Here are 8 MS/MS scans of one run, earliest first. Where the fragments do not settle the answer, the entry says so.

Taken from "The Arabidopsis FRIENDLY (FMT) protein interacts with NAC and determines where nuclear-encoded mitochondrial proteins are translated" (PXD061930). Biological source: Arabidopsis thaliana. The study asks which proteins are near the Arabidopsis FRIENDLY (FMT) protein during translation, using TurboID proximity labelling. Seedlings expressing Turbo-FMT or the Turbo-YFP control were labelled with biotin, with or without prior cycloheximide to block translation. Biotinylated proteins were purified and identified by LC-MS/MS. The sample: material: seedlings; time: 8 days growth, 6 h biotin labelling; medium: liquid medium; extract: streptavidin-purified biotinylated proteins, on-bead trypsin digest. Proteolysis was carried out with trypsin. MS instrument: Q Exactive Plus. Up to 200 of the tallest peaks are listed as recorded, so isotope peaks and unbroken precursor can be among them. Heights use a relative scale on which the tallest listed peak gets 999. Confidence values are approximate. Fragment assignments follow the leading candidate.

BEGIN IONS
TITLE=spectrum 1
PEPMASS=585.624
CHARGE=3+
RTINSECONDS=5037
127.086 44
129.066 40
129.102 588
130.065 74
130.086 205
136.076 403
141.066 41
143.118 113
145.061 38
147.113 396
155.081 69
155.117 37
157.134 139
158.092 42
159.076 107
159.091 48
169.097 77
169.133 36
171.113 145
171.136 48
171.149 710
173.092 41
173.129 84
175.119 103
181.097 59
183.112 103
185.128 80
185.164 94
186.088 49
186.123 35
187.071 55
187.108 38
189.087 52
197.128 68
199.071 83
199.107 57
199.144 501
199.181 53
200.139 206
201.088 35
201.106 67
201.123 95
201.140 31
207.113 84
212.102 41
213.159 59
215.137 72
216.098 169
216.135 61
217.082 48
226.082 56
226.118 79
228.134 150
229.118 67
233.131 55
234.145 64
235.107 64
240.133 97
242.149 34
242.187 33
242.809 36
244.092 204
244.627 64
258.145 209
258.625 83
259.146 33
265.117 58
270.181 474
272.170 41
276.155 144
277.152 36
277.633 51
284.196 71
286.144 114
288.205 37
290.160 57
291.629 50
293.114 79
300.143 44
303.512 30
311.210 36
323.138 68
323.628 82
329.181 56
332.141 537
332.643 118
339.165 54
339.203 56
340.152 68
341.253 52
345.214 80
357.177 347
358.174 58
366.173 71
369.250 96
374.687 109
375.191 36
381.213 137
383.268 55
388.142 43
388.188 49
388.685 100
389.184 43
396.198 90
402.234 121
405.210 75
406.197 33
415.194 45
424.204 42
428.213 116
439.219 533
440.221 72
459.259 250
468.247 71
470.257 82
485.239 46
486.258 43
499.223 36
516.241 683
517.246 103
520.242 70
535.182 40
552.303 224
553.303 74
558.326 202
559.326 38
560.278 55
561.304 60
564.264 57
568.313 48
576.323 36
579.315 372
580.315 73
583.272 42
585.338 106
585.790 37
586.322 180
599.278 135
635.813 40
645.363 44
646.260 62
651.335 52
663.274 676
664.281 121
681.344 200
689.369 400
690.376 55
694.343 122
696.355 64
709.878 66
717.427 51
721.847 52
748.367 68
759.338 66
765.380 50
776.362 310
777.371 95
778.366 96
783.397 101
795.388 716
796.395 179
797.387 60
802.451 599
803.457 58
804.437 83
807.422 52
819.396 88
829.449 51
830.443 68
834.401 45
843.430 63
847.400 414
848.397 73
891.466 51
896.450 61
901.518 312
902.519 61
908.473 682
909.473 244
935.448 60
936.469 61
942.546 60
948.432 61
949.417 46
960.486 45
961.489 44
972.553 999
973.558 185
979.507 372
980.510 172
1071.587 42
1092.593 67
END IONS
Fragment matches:
129.102	y1-H2O
130.086	y1-NH3
136.076	immonium Y
147.113	y1
199.107	b2-NH3
216.135	b2
258.145	y2-H2O
258.625	b5²⁺
259.146	y2-H2O M+1
276.155	y2
323.138	b6-H2O²⁺
323.628	b6-NH3²⁺
332.141	b6²⁺
332.643	b6²⁺ M+1
339.165	internal INE-H2O
357.177	internal INE
388.188	internal EIY-H2O
388.685	b7²⁺
389.184	internal QM(ox)L
406.197	internal EIY
415.194	b8-H2O²⁺
424.204	b8²⁺
428.213	internal AINE
439.219	y3
440.221	y3 M+1
470.257	internal INEI
516.241	b5
517.246	b5 M+1
520.242	internal NEIY
552.303	y4
553.303	y4 M+1
599.278	b6-CH4SO
663.274	b6
664.281	b6 M+1
681.344	y5
748.367	a7
759.338	b7-NH3
776.362	b7
777.371	b7 M+1
778.366	y6-NH3
783.397	b8-CH4SO
795.388	y6
796.395	y6 M+1
847.400	b8
848.397	b8 M+1
908.473	y7
909.473	y7 M+1
960.486	b9
961.489	b9 M+1
979.507	y8
980.510	y8 M+1
1092.593	y9
Suggested sequence: KSN(deam)GQM(ox)LAINEIYEK [0.95]
Modifications: deamidation on N3 and oxidation on M6
Backbone bonds with an ion: 11 of 14

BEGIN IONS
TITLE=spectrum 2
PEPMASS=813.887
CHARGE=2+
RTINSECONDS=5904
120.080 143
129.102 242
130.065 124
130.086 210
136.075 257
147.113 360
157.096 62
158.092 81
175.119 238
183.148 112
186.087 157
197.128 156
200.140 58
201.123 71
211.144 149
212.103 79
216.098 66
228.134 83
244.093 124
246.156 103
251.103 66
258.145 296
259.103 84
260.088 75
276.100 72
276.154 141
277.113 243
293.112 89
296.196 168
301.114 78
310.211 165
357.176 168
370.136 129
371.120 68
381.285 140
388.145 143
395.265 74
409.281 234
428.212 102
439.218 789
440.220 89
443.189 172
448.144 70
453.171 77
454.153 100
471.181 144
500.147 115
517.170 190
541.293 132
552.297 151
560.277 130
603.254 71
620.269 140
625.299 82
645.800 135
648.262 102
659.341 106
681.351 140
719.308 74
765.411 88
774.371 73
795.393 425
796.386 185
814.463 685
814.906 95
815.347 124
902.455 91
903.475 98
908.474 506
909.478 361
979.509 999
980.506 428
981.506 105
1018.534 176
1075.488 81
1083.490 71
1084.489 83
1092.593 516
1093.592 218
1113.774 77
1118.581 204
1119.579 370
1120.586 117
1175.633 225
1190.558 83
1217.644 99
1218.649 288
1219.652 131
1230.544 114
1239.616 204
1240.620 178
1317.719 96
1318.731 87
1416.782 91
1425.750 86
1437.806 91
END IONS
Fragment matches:
129.102	y1-H2O
130.086	y1-NH3
136.075	immonium Y
147.113	y1
158.092	internal GQ-CO
186.087	internal GQ
200.140	internal IN-CO
216.098	internal NE-CO
228.134	internal IN
244.093	internal NE
258.145	y2-H2O
260.088	b3
276.100	internal QM(ox)
276.154	y2
293.112	internal YE
301.114	internal N(deam)GQ
357.176	internal INE
370.136	b4-H2O
371.120	b4-NH3
388.145	b4
428.212	internal AINE
439.218	y3
440.220	y3 M+1
471.181	b5-CH4SO
517.170	b5-H2O
552.297	y4
620.269	a6
648.262	b6
681.351	y5
719.308	b7
795.393	y6
908.474	y7
909.478	y7 M+1
979.509	y8
980.506	y8 M+1
981.506	y8 M+2
1075.488	b10
1092.593	y9
1093.592	y9 M+1
1175.633	y10-CH4SO
1239.616	y10
1240.620	y10 M+1
Suggested sequence: SN(deam)GQM(ox)LAINEIYEK [0.99]
Modifications: deamidation on N2 and oxidation on M5
Backbone bonds with an ion: 11 of 13

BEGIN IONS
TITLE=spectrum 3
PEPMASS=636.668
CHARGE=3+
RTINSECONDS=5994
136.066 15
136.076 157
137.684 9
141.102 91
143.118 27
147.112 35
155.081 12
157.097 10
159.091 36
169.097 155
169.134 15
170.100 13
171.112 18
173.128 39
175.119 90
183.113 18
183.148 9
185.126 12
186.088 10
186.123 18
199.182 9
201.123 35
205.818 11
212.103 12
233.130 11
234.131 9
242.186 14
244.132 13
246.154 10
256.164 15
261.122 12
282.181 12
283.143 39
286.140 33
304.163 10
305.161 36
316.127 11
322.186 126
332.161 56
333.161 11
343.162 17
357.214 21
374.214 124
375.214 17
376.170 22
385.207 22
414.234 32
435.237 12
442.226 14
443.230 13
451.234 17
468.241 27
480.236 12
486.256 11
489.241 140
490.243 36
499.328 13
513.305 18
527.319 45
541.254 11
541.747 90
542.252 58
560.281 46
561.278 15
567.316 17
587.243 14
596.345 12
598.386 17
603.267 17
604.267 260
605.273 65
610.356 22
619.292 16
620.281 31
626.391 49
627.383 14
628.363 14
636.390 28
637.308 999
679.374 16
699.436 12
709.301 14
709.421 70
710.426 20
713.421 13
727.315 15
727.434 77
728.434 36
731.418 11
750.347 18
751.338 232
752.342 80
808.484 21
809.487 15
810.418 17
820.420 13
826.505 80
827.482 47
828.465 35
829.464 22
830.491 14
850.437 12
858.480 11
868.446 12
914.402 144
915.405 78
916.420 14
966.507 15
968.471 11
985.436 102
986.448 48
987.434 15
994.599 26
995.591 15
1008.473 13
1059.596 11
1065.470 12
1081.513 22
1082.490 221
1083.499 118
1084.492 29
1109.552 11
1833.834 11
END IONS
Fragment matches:
136.076	immonium Y
141.102	internal PA-CO
143.118	internal AV-CO
169.097	internal PA
170.100	internal PA M+1
171.112	internal AV
173.128	internal VT-CO
175.119	y1
183.113	internal VT-H2O
201.123	internal VT
242.186	b2
286.140	internal DAV
332.161	internal PAY
357.214	b3
374.214	y3
375.214	y3 M+1
376.170	y6²⁺
385.207	internal DAVV
414.234	internal KDAV
489.241	y4
490.243	y4 M+1
499.328	a5
527.319	b5
541.747	y9²⁺
542.252	y9²⁺ M+1
587.243	y5-NH3
604.267	y5
605.273	y5 M+1
626.391	b6
699.436	a7
709.421	b7-H2O
710.426	b7-H2O M+1
727.434	b7
728.434	b7 M+1
751.338	y6
752.342	y6 M+1
808.484	b8-H2O
809.487	b8-H2O M+1
826.505	b8
914.402	y7
915.405	y7 M+1
985.436	y8
986.448	y8 M+1
994.599	b10
1065.470	y9-NH3
1082.490	y9
1083.499	y9 M+1
Suggested sequence: IKDAVVTVPAYFN(deam)DAQR [0.99]
Modifications: deamidation on N13
Backbone bonds with an ion: 13 of 16

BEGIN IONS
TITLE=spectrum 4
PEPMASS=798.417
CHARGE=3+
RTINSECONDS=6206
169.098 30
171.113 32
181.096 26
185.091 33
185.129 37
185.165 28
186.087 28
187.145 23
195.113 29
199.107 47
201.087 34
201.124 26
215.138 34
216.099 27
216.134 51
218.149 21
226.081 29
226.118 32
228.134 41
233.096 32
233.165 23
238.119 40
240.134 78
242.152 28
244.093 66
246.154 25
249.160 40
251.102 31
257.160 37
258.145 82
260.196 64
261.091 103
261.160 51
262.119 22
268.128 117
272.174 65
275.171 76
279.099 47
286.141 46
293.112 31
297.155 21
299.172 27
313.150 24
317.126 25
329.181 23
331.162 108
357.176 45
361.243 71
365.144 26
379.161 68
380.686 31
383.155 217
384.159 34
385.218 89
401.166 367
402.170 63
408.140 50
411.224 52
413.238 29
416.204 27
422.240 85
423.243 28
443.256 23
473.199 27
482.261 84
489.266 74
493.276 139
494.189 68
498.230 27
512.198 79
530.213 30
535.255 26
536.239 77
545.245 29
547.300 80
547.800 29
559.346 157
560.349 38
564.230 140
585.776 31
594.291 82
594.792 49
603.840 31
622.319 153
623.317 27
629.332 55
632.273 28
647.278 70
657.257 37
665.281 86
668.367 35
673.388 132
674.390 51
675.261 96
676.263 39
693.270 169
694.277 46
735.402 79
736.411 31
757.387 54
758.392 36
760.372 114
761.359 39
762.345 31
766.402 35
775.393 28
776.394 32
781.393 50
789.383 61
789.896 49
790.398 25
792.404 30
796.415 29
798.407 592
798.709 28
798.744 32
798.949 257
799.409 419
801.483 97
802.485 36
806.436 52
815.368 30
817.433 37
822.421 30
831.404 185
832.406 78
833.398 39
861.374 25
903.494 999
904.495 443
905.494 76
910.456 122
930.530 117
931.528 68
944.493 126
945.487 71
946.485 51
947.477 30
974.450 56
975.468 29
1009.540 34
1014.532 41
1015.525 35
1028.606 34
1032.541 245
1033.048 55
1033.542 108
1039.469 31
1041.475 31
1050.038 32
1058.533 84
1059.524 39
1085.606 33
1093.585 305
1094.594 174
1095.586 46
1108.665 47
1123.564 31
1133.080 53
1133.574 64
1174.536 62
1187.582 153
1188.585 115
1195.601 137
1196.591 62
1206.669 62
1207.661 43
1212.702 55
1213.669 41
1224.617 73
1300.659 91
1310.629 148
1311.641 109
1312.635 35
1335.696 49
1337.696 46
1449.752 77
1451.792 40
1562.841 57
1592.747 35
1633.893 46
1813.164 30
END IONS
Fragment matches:
199.107	b2-NH3
216.134	b2
260.196	y2
299.172	internal AIN
313.150	b3-H2O
317.126	internal GQM
331.162	b3
357.176	internal INE
361.243	y3
380.686	b7²⁺
413.238	internal PTTI
416.204	b8²⁺
498.230	b5-H2O
535.255	internal YEKN
547.300	y9²⁺
547.800	y9²⁺ M+1
559.346	y5
560.349	y5 M+1
585.776	b11-NH3²⁺
594.291	b11²⁺
594.792	b11²⁺ M+1
603.840	y10²⁺
647.278	b6
668.367	y11²⁺
673.388	y6
674.390	y6 M+1
760.372	b7
792.404	precursor-H2O³⁺
801.483	y7
802.485	y7 M+1
817.433	y14²⁺
831.404	b8
832.406	b8 M+1
930.530	y8
931.528	y8 M+1
944.493	b9
1058.533	b10
1093.585	y9
1094.594	y9 M+1
1133.080	y20²⁺
1133.574	y20²⁺ M+1
1187.582	b11
1188.585	b11 M+1
1206.669	y10
1300.659	b12
1335.696	y11
1449.752	y12
1562.841	y13
1592.747	b14
1633.893	y14
Suggested sequence: KSN(deam)GQMLAINEIYEKNPTTIK [0.95]
Modifications: deamidation on N3
Backbone bonds with an ion: 16 of 20

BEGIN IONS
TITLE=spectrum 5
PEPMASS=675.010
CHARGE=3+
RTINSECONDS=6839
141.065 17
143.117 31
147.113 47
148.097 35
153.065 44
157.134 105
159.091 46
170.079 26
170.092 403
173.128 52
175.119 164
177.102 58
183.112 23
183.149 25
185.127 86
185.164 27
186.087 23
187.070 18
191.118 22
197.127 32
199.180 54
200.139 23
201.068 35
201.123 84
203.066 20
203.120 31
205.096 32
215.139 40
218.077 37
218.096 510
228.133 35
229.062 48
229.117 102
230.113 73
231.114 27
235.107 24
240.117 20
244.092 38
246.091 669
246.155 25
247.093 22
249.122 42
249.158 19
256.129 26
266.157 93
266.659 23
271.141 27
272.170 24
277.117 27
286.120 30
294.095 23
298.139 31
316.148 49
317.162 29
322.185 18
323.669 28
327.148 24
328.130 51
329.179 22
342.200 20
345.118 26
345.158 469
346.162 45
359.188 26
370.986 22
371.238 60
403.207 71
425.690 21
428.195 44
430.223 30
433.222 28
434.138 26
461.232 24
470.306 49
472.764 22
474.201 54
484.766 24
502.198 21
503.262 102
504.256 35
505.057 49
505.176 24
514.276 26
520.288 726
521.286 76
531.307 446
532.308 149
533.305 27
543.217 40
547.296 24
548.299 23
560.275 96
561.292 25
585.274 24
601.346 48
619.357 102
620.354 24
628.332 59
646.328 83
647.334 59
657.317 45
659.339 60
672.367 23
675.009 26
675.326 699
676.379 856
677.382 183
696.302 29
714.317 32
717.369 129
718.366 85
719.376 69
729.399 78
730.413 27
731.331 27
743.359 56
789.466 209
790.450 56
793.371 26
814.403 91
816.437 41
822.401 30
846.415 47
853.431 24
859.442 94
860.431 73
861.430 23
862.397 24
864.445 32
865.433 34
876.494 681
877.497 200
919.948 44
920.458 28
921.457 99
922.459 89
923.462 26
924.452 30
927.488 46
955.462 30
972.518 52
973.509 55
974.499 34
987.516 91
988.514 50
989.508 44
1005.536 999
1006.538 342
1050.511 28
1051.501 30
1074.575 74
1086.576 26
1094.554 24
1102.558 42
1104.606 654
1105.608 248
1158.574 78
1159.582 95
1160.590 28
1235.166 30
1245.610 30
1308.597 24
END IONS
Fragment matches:
147.113	y1
157.134	a2
185.127	b2
266.157	y4²⁺
266.659	y4²⁺ M+1
323.669	y5²⁺
359.188	y6²⁺
430.223	b7²⁺
461.232	y8²⁺
514.276	y4-NH3
531.307	y4
532.308	y4 M+1
601.346	b5
628.332	y5-H2O
646.328	y5
647.334	y5 M+1
717.369	y6
846.415	y7-H2O
859.442	b7
864.445	y7
921.457	y8
922.459	y8 M+1
923.462	y8 M+2
972.518	b8
1050.511	y9
1158.574	b10
1159.582	b10 M+1
1160.590	b10 M+2
Suggested sequence: LAM(ox)IREELEGFADPMRK at M+1 [0.99]
Modifications: oxidation on M3
Backbone bonds with an ion: 10 of 16

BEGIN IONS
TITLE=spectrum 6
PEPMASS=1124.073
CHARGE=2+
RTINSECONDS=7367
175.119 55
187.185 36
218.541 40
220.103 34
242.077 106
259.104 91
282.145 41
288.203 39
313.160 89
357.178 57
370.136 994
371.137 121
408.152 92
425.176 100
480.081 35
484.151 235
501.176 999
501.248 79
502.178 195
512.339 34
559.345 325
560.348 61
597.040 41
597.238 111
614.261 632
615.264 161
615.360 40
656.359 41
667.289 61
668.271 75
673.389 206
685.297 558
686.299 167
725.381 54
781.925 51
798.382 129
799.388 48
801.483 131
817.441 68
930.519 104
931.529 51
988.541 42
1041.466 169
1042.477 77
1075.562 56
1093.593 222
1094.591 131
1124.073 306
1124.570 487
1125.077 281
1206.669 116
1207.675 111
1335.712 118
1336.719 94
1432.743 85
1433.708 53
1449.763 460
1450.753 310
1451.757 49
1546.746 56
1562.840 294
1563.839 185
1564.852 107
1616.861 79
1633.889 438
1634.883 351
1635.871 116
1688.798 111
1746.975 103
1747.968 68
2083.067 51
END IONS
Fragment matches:
242.077	b3
357.178	internal INE
370.136	b4
371.137	b4 M+1
484.151	b5-NH3
501.176	b5
502.178	b5 M+1
559.345	y5
560.348	y5 M+1
597.238	b6-NH3
614.261	b6
615.264	b6 M+1
656.359	y6-NH3
667.289	b7-H2O
668.271	b7-NH3
673.389	y6
685.297	b7
686.299	b7 M+1
725.381	y12²⁺
781.925	y13²⁺
798.382	b8
799.388	b8 M+1
801.483	y7
817.441	y14²⁺
930.519	y8
931.529	y8 M+1
1041.466	b10
1042.477	b10 M+1
1093.593	y9
1094.591	y9 M+1
1124.073	precursor²⁺
1124.570	precursor²⁺ M+1
1125.077	precursor²⁺ M+2
1206.669	y10
1207.675	y10 M+1
1335.712	y11
1336.719	y11 M+1
1432.743	y12-NH3
1449.763	y12
1562.840	y13
1563.839	y13 M+1
1564.852	y13 M+2
1616.861	y14-NH3
1633.889	y14
1634.883	y14 M+1
1688.798	b15
1746.975	y15
1747.968	y15 M+1
Suggested sequence: SN(-nh3)GQMLAINEIYEKNPTTIK [0.45]; alternatively SNGQ(-nh3)MLAINEIYEKNPTTIK [0.30]; alternatively other [0.25]

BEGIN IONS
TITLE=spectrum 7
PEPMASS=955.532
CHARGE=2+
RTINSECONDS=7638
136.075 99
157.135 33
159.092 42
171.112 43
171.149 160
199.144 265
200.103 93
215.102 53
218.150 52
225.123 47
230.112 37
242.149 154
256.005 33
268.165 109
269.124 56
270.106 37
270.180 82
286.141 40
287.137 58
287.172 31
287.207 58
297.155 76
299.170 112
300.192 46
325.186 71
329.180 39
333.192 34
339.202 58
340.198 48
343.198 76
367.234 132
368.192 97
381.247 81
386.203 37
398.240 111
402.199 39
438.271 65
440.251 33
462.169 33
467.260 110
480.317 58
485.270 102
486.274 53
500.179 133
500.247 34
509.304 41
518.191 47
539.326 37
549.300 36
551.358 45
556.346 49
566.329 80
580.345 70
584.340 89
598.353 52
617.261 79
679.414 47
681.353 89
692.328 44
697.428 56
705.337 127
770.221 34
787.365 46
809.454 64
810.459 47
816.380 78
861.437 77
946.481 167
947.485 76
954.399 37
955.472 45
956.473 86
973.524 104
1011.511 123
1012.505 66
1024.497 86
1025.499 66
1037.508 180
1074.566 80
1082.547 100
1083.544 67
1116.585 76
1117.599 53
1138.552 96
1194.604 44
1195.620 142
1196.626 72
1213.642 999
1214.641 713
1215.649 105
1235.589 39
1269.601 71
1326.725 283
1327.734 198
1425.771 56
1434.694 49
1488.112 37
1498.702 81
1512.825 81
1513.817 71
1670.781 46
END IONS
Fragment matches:
171.112	internal VA
171.149	a2
199.144	b2
200.103	internal AQ
242.149	internal LQ
268.165	internal LPG
269.124	internal AQS-H2O
270.180	b3
287.137	internal AQS
299.170	internal VAQ
300.192	internal SVL
367.234	internal VLPG
381.247	internal LPGI
386.203	internal VAQS
398.240	b4
402.199	internal KSDA
467.260	b5-H2O
485.270	b5
486.274	b5 M+1
509.304	internal PGILQ
556.346	a6
566.329	b6-H2O
584.340	b6
679.414	b7-H2O
697.428	b7
705.337	y7
816.380	y8-NH3
946.481	y9
947.485	y9 M+1
1116.585	y11
1195.620	y12-H2O
1196.626	y12-H2O M+1
1213.642	y12
1214.641	y12 M+1
1215.649	y12 M+2
1326.725	y13
1327.734	y13 M+1
1512.825	y15
1513.817	y15 M+1
Suggested sequence: VVAQSVLPGILQGDKSDAL [0.99]
Modifications: none
Backbone bonds with an ion: 9 of 18
Cleavage: one end was not made by the enzyme

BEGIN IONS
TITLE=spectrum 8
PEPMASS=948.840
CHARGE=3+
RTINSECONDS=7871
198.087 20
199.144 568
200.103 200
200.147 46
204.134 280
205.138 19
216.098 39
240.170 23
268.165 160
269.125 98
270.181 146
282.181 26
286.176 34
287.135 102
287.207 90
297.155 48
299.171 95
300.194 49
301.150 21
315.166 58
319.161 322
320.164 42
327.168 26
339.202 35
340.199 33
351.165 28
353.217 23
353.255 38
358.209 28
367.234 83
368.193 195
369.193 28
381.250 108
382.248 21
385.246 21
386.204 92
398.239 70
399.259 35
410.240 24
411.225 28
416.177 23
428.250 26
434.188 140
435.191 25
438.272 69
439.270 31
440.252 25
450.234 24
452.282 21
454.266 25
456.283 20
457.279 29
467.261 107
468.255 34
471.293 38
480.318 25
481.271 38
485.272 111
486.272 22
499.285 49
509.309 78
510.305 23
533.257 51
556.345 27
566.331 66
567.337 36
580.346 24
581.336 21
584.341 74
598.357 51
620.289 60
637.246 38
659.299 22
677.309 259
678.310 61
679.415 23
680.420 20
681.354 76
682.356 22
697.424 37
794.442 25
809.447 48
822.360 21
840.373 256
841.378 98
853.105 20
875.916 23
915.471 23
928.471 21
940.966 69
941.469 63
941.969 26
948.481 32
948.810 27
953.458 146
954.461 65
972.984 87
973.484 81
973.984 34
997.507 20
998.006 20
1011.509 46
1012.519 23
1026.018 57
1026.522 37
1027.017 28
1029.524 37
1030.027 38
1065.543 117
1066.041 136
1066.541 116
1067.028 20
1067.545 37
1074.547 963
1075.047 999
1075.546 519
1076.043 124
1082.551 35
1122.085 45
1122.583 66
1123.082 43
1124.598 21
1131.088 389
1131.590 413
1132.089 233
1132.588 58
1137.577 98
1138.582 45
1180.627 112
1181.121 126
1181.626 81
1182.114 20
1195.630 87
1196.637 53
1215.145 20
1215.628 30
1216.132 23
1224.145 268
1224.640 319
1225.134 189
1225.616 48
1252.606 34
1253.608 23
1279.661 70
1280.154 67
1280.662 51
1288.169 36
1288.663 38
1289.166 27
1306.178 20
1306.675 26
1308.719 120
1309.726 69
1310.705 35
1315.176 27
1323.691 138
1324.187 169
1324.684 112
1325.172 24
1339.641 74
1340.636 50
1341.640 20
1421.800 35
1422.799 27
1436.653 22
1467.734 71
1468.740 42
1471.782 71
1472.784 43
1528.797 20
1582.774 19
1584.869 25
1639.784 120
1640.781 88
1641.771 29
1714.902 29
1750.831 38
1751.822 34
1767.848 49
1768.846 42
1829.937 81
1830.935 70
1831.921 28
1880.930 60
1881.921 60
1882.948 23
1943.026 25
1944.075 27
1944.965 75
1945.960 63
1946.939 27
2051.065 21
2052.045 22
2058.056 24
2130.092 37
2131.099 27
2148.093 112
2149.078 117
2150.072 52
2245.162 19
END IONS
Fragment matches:
198.087	internal QS-H2O
199.144	b2
200.103	internal AQ
200.147	b2 M+1
204.134	y2
205.138	y2 M+1
216.098	internal QS
268.165	internal LPG
269.125	internal AQS-H2O
270.181	b3
282.181	internal SVL-H2O
287.135	internal AQS
297.155	internal QSV-H2O
299.171	internal VAQ
300.194	internal SVL
301.150	y3-H2O
315.166	internal QSV
319.161	y3
320.164	y3 M+1
367.234	internal VLPG
381.250	internal LPGI
386.204	internal VAQS
398.239	b4
416.177	y4-H2O
428.250	internal QSVL
434.188	y4
435.191	y4 M+1
457.279	a5
467.261	b5-H2O
485.272	b5
486.272	b5 M+1
509.309	internal PGILQ
533.257	y5
556.345	a6
566.331	b6-H2O
567.337	b6-H2O M+1
584.341	b6
620.289	y6
659.299	y7-H2O
677.309	y7
678.310	y7 M+1
679.415	b7-H2O
680.420	b7-H2O M+1
697.424	b7
822.360	y8-H2O
840.373	y8
841.378	y8 M+1
875.916	y17-NH3²⁺
940.966	y18²⁺
941.469	y18²⁺ M+1
941.969	y18²⁺ M+2
953.458	y9
954.461	y9 M+1
997.507	y19²⁺
998.006	y19²⁺ M+1
1026.018	y20²⁺
1026.522	y20²⁺ M+1
1027.017	y20²⁺ M+2
1065.543	y21-H2O²⁺
1066.041	y21-H2O²⁺ M+1
1066.541	y21-H2O²⁺ M+2
1074.547	y21²⁺
1075.047	y21²⁺ M+1
1075.546	y21²⁺ M+2
1076.043	y21²⁺ M+3
1122.085	y22-H2O²⁺
1122.583	y22-H2O²⁺ M+1
1123.082	y22-H2O²⁺ M+2
1131.088	y22²⁺
1131.590	y22²⁺ M+1
1132.089	y22²⁺ M+2
1132.588	y22²⁺ M+3
1137.577	y11
1138.582	y11 M+1
1180.627	y23²⁺
1181.121	y23²⁺ M+1
1181.626	y23²⁺ M+2
1215.628	y24-NH3²⁺
1216.132	y24-NH3²⁺ M+1
1224.145	y24²⁺
1224.640	y24²⁺ M+1
1225.134	y24²⁺ M+2
1252.606	y12
1253.608	y12 M+1
1279.661	y25-NH3²⁺
1280.154	y25-NH3²⁺ M+1
1280.662	y25-NH3²⁺ M+2
1288.169	y25²⁺
1288.663	y25²⁺ M+1
1289.166	y25²⁺ M+2
1315.176	y26-NH3²⁺
1323.691	y26²⁺
1324.187	y26²⁺ M+1
1324.684	y26²⁺ M+2
1339.641	y13
1340.636	y13 M+1
1341.640	y13 M+2
1467.734	y14
1468.740	y14 M+1
1582.774	y15
1639.784	y16
1640.781	y16 M+1
1641.771	y16 M+2
1767.848	y17
1768.846	y17 M+1
1880.930	y18
1881.921	y18 M+1
2148.093	y21
2149.078	y21 M+1
2150.072	y21 M+2
Suggested sequence: VVAQSVLPGILQGDKSDALLYGSVDN(deam)GK [0.99]
Modifications: deamidation on N26
Backbone bonds with an ion: 24 of 27